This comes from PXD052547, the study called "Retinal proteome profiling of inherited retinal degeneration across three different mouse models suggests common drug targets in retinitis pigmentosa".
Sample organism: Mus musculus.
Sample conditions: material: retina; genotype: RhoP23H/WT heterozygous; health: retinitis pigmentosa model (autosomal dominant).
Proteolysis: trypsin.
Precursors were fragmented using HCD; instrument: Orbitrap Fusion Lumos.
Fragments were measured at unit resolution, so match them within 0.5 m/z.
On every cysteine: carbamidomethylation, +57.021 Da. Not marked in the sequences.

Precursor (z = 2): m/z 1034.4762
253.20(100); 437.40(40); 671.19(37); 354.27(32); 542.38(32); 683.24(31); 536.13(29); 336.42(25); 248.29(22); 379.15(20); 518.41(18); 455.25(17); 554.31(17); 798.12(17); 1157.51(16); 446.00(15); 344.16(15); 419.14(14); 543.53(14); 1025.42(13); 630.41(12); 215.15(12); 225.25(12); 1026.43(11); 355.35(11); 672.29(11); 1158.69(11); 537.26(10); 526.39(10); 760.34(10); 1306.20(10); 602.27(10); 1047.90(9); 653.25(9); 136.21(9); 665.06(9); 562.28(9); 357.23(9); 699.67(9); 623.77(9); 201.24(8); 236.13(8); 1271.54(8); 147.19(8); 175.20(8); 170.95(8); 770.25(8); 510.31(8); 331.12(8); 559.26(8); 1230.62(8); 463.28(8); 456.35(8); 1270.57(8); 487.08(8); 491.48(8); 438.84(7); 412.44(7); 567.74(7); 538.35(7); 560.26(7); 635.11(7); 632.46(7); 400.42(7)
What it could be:
  DHTTVEDLGGCLVEYMTK, near certain
PTMs: only the fixed ones
Mass error: +4.3 ppm
Matched intensity: 58%
Bond coverage: 12 of 17
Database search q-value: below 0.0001
Protein match: Phakinin (Bfsp2, Q6NVD9)
Location: 105-122
Taxon: Mus musculus
Labelled peaks: 136.21 -> imm. Y | 147.19 -> y1 | 225.25 -> a2 | 248.29 -> y2 | 253.20 -> b2 | 354.27 -> b3 | 355.35 -> b3 isotope | 379.15 -> y3 | 437.40 -> b4-H2O | 455.25 -> b4 | 526.39 -> a5 | 536.13 -> b5-H2O | 537.26 -> b5-H2O isotope | 542.38 -> y4 | 543.53 -> y4 isotope | 554.31 -> b5 | 653.25 -> y5-H2O | 671.19 -> y5 | 672.29 -> y5 isotope | 683.24 -> b6 | 770.25 -> y6 or a7 | 798.12 -> b7 | 1157.51 -> y10 | 1158.69 -> y10 isotope